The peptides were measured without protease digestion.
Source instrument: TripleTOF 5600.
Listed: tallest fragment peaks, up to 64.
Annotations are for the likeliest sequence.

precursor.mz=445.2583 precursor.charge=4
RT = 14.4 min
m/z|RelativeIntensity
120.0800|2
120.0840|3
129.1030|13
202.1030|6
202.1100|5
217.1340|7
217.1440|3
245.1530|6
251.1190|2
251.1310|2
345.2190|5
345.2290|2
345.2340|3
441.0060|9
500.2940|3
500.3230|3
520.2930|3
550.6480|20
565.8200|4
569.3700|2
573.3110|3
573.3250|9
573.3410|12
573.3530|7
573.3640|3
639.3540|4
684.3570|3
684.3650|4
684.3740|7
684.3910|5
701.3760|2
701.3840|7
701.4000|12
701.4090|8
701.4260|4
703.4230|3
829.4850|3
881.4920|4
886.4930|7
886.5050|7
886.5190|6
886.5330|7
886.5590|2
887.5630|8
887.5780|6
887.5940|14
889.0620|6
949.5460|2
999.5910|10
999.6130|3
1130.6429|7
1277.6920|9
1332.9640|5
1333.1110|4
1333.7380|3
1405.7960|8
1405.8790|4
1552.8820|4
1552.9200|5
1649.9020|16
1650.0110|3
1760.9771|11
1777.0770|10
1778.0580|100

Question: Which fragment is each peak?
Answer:
m/z 550.6480: y14 3+
m/z 1649.9020: y14
m/z 573.3410: y5
m/z 701.4000: y6
m/z 999.5910: y9
m/z 441.0060: p-NH3 4+
m/z 1277.6920: y11
m/z 1405.7960: y12
m/z 1130.6429: y10
m/z 886.5050: y8
m/z 684.3650: y6-NH3
m/z 639.3540: y11 2+
m/z 565.8200: y10 2+
m/z 1552.8820: y13
m/z 500.2940: y9 2+
m/z 703.4230: y12 2+
m/z 829.4850: y7
m/z 520.2930: PFKF internal
m/z 345.2290: y3
m/z 949.5460: b8
m/z 120.0800: F immonium

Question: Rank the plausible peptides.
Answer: KPFKFMLGKQEVIRG [0.90]

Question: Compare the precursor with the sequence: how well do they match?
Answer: The expected m/z is 445.2591, making the error -1.8 ppm.

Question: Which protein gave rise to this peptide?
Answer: Peptidyl-prolyl cis-trans isomerase FKBP1A (FKBP1A, P62942), residues 45 to 59 (other genes whose proteins hold it: 1).